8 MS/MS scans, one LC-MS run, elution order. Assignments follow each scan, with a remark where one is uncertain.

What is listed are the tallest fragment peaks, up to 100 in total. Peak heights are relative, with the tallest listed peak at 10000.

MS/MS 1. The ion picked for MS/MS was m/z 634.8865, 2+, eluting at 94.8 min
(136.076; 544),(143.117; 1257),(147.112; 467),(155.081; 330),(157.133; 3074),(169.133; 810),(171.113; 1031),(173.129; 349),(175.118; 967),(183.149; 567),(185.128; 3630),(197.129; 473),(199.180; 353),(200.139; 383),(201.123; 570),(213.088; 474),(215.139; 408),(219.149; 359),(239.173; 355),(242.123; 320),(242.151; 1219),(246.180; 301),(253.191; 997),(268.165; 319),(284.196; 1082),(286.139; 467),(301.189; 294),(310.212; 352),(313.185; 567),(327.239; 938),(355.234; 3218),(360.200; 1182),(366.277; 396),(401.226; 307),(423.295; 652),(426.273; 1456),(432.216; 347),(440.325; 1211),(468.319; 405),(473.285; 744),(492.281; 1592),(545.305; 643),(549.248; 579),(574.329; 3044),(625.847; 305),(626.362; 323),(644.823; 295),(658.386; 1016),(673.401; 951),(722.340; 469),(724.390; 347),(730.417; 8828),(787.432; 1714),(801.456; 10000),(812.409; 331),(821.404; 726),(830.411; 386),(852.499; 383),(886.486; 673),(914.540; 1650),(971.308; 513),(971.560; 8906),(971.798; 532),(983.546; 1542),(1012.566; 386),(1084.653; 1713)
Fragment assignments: 175.118: y1, 360.200: y3, 473.285: y4, 574.329: y5, 673.401: y6, 730.417: y7, 801.456: y8, 401.226: y8++, 914.540: y9, 971.560: y10, 1084.653: y11, 185.128: b2, 355.234: b4, 468.319: b5, 157.133: a2, 327.239: a4, 440.325: a5, 173.129: internal VT-CO, 197.129: internal TL-H2O, 201.123: internal VT, 215.139: internal TL, 242.151: internal GLA, 284.196: internal LIG
Best match: ALIGLAGVTLGQR
Match confidence: 99%
Also possible: none in contention
Monoisotopic mass: 1267.7612 Da
Mass error: -2.2 ppm
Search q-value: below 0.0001
Likely interfering peptide: GLDPVEILQER (2+), giving 171.113: b2, 286.139: b3, 545.305: y4, 658.386: y5, 724.390: b7, 787.432: y6, 983.546: y8

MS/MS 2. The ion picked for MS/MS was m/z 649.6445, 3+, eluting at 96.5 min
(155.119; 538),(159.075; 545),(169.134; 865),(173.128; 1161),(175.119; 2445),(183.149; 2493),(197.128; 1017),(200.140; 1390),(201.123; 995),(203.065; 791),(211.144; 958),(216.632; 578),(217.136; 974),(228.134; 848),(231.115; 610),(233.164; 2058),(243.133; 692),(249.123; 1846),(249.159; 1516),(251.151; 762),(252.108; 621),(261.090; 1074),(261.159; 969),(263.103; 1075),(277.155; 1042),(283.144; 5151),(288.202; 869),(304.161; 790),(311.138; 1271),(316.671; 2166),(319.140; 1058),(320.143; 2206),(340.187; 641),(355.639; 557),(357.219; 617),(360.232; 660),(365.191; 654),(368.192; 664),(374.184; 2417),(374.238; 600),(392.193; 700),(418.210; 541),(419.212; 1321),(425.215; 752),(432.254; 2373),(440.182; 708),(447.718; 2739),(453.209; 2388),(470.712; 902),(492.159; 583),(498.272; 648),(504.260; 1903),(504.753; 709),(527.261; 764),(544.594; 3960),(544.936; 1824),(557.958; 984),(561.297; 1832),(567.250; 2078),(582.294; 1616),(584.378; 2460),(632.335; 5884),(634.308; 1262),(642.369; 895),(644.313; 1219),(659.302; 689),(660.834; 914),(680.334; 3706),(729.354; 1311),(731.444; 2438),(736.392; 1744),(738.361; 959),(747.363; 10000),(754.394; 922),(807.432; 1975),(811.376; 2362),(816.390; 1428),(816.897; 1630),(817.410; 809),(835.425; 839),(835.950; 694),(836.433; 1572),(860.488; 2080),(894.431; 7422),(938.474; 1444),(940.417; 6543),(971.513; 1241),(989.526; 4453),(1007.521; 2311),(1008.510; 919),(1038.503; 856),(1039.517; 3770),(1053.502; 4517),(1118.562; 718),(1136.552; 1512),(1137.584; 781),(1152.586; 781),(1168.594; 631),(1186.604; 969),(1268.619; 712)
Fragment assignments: 175.119: y1, 304.161: y2, 432.254: y3, 216.632: y3++, 561.297: y4, 632.335: y5, 316.671: y5++, 747.363: y6, 374.184: y6++, 894.431: y7, 447.718: y7++, 1007.521: y8, 504.260: y8++, 1136.552: y9, 634.308: y10++, 816.390: y13++, 582.294: y14+++, 203.065: b2, 453.209: b4, 567.250: b5, 680.334: b6, 811.376: b7, 940.417: b8, 470.712: b8++, 1053.502: b9, 729.354: y6-H2O, 425.215: a4, 200.140: internal NL-CO, 228.134: internal NL, 243.133: internal EL, 251.151: internal LH, 252.108: internal HN, 261.090: internal ME, 263.103: internal FD, 365.191: internal LHN, 816.897: y13++ M+1
Best match: SDLHNLMELFDAEKER
Match confidence: 99%
Also possible: none in contention
Monoisotopic mass: 1945.9204 Da
Mass error: -4.5 ppm
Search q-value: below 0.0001
Likely interfering peptide: IFTMAEVYGIR (2+), giving 261.159: b2, 288.202: y2, 736.392: y6, 807.432: y7, 938.474: y8, 1039.517: y9

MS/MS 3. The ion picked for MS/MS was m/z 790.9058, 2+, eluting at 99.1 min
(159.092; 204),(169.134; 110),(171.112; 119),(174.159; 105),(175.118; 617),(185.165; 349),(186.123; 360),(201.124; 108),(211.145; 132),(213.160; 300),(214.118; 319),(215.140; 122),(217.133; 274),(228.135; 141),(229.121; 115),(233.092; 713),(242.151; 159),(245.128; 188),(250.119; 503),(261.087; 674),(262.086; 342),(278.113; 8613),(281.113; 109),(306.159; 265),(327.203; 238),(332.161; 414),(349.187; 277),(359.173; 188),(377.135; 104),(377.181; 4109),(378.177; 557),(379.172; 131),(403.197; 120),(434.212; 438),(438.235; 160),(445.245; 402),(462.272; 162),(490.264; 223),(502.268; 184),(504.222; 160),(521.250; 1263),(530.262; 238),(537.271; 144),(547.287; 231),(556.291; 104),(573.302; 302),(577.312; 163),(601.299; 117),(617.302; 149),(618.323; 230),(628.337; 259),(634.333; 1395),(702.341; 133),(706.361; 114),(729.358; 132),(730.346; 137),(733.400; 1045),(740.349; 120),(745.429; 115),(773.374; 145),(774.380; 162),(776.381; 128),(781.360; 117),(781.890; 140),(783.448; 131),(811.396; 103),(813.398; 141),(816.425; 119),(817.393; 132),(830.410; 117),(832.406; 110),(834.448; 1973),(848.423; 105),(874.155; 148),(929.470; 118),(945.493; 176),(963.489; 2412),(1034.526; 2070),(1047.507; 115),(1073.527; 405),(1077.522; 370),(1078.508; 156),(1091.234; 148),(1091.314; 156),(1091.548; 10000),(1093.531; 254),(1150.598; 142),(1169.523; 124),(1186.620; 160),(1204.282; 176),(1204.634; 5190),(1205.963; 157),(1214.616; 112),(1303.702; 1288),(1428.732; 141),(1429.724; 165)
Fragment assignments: 175.118: y1, 306.159: y2, 434.212: y3, 521.250: y4, 634.333: y5, 733.400: y6, 834.448: y7, 963.489: y8, 1034.526: y9, 1091.548: y10, 1204.634: y11, 1303.702: y12, 278.113: b2, 377.181: b3, 490.264: b4, 547.287: b5, 618.323: b6, 504.222: y4-NH3, 617.302: y5-NH3, 537.271: y10-H2O++, 1186.620: y11-H2O, 261.087: b2-NH3, 359.173: b3-H2O, 530.262: b5-NH3, 601.299: b6-NH3, 729.358: b7-H2O, 730.346: b7-NH3, 830.410: b8-H2O, 929.470: b9-H2O, 250.119: a2, 349.187: a3, 462.272: a4, 171.112: internal LG, 185.165: internal VL-CO, 186.123: internal NV-CO, 201.124: internal TV, 213.160: internal VL, 214.118: internal NV, 242.151: internal LGA, 327.203: internal NVL
Best match: YNVLGAETVLSQMR
Match confidence: 99%
Also possible: none in contention
Monoisotopic mass: 1579.8028 Da
Mass error: -3.7 ppm
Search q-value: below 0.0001

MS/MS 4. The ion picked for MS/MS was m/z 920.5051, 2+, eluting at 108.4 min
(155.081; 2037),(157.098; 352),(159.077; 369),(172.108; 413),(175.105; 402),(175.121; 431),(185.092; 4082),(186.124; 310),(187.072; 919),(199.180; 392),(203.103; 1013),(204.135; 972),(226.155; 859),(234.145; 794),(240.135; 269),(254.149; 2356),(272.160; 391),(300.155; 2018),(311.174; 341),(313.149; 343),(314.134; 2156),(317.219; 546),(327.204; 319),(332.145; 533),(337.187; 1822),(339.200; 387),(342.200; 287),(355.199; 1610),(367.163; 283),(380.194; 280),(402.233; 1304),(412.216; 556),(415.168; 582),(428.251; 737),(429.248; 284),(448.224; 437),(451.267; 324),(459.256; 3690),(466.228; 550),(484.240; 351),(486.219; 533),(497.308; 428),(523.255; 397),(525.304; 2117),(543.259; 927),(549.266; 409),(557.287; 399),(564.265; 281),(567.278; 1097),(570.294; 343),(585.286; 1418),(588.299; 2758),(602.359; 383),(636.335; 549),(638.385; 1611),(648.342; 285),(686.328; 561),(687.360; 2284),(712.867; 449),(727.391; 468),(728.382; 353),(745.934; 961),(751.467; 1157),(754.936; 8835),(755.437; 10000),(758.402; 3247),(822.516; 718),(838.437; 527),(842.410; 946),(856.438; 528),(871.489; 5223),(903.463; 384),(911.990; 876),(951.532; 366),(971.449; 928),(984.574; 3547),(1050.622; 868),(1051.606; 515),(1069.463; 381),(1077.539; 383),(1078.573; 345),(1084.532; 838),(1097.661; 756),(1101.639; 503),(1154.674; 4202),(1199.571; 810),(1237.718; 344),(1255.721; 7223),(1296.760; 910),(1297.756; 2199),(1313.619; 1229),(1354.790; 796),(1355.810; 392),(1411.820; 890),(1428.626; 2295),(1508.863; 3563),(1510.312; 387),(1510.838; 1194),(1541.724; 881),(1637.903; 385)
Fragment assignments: 234.145: y2, 402.233: y4, 459.256: y5, 588.299: y6, 687.360: y7, 758.402: y8, 871.489: y9, 984.574: y10, 1097.661: y11, 1154.674: y12, 1255.721: y13, 1354.790: y14, 1411.820: y15, 1508.863: y16, 754.936: y16++, 1637.903: y17, 203.103: b2, 332.145: b3, 486.219: b5, 585.286: b6, 686.328: b7, 856.438: b9, 570.294: y6-H2O, 1237.718: y13-H2O, 745.934: y16-H2O++, 185.092: b2-H2O, 314.134: b3-H2O, 567.278: b6-H2O, 838.437: b9-H2O, 175.105: a2, 911.990: precursor-NH3++, 155.081: internal PG, 157.098: internal GV, 159.077: internal TG, 187.072: internal EG, 254.149: internal PGV, 272.160: internal TGL, 300.155: internal AVE, 313.149: internal GPAS, 355.199: internal PGVT, 412.216: internal PGVTG, 525.304: internal PGVTGL, 755.437: y16++ M+1
Best match: TTEPGVTGLILAVEGPASK
Match confidence: 99%
Also possible: none in contention
Monoisotopic mass: 1838.9989 Da
Mass error: -1.8 ppm
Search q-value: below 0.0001

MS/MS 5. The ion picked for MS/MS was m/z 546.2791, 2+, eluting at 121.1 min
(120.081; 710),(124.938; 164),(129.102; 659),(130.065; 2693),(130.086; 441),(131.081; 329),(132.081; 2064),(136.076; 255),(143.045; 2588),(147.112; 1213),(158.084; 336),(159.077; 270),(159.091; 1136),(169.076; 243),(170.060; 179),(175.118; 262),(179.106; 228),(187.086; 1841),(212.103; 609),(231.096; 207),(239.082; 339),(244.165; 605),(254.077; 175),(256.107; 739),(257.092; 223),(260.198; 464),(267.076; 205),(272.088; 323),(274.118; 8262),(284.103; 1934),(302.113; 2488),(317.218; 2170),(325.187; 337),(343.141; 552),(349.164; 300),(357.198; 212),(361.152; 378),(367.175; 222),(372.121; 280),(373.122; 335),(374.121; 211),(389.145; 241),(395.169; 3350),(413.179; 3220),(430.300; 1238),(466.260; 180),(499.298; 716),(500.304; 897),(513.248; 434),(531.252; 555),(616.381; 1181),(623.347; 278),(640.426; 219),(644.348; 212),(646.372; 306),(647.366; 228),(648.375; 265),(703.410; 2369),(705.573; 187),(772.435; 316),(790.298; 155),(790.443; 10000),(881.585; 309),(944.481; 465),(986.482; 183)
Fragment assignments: 147.112: y1, 260.198: y2, 317.218: y3, 430.300: y4, 616.381: y5, 703.410: y6, 790.443: y7, 302.113: b2, 389.145: b3, 129.102: y1-H2O, 130.086: y1-NH3, 772.435: y7-H2O, 284.103: b2-H2O, 274.118: a2, 361.152: a3, 159.091: imm(W)
Best match: DWSSWLGLK
Match confidence: 99%
Also possible: none in contention
Monoisotopic mass: 1090.5447 Da
Mass error: -1.0 ppm
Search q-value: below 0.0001

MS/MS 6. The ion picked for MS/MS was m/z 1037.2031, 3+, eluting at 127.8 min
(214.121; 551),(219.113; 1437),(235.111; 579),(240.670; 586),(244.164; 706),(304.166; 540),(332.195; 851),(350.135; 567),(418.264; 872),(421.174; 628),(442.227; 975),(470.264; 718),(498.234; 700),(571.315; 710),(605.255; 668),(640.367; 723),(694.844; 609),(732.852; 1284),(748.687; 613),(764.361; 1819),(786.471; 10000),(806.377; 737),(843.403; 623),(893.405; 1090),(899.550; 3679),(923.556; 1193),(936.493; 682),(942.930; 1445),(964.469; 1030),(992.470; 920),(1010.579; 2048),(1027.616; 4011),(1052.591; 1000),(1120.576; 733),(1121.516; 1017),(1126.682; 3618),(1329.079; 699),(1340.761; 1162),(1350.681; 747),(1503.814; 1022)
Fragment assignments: 418.264: y4, 786.471: y8, 899.550: y9, 1027.616: y10, 1126.682: y11, 1340.761: y13, 219.113: b2, 421.174: b4, 764.361: b7, 893.405: b8, 942.930: b17++, 992.470: b18++, 1010.579: y10-NH3, 936.493: y18-NH3++, 350.135: internal FSD, 442.227: internal DVVQ, 470.264: internal PTGLT
Best match: AFSDPFVEAEKSNLAYDVVQLPTGLTGIK
Match confidence: 45%
Also possible: AFSDPFVEAEKSNIAYDVVQLPTGLTGIK (prob. 45%)

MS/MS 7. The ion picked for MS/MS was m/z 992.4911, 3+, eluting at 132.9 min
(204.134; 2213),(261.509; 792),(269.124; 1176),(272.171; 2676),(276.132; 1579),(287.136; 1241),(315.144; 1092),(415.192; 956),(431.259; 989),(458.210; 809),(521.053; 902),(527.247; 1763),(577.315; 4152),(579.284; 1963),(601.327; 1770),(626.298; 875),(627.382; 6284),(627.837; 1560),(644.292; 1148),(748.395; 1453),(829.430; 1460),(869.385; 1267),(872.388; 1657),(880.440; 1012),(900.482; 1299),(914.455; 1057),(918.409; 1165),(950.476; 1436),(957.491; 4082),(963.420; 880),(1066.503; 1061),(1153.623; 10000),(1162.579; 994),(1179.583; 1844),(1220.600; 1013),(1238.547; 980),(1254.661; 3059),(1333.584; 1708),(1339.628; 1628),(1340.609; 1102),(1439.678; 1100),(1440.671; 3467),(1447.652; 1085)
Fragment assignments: 204.134: y2, 431.259: y4, 627.382: y6, 829.430: y8, 900.482: y9, 957.491: y10, 1153.623: y12, 577.315: y12++, 1254.661: y13, 627.837: y13++, 950.476: y18++, 287.136: b3, 644.292: b6, 872.388: b8, 1333.584: b12, 269.124: b3-H2O, 276.132: internal FQ, 527.247: internal PVGASD
Best match: AQSLEDLDGFQELFQTPVGASDPVNIGK
Match confidence: 90%
Also possible: none in contention
Monoisotopic mass: 2974.4560 Da
Mass error: -1.5 ppm
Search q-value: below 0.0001

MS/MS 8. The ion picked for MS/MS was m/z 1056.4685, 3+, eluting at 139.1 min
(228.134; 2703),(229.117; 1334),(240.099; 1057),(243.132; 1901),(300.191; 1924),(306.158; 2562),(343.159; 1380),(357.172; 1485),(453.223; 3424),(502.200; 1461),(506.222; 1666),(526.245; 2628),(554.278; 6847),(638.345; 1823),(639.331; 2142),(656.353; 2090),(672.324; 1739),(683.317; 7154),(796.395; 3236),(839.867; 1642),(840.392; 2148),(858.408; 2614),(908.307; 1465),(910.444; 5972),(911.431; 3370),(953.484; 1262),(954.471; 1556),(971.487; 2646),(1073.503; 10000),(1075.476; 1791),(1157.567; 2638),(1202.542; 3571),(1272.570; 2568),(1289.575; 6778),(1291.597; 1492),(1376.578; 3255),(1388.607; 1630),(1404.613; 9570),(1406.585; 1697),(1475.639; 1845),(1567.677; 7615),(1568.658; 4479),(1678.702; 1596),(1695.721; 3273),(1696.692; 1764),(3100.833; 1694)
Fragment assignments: 306.158: y2, 453.223: y3, 554.278: y4, 683.317: y5, 796.395: y6, 910.444: y7, 1073.503: y8, 1202.542: y9, 1289.575: y10, 1404.613: y11, 1567.677: y12, 1695.721: y13, 300.191: b3, 656.353: b6, 858.408: b8, 971.487: b9, 1157.567: b10, 1272.570: y10-NH3, 1678.702: y13-NH3, 839.867: y13-NH3++, 526.245: b5-NH3, 638.345: b6-H2O, 639.331: b6-NH3, 840.392: b8-H2O, 953.484: b9-H2O, 954.471: b9-NH3, 228.134: internal NL, 229.117: internal DL, 243.132: internal LE, 357.172: internal LEN
Best match: SVLENLSDLWDAEQYDSEYNLETFMR
Match confidence: 99%
Also possible: none in contention
Monoisotopic mass: 3166.4077 Da
Mass error: -7.6 ppm
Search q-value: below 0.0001

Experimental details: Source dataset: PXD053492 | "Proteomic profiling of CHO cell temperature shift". organism=Cricetulus griseus. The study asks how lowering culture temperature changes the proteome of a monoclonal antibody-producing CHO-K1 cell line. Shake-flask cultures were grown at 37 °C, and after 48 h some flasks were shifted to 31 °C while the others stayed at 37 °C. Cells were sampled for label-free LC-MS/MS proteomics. The sample: strain: CHO-K1 (monoclonal antibody producing); material: cells; medium: SFM-II; treatment: 37 °C (no shift). The protein sample was treated with trypsin for digestion. Tandem mass spectra were obtained on Orbitrap Eclipse by means of HCD fragmentation.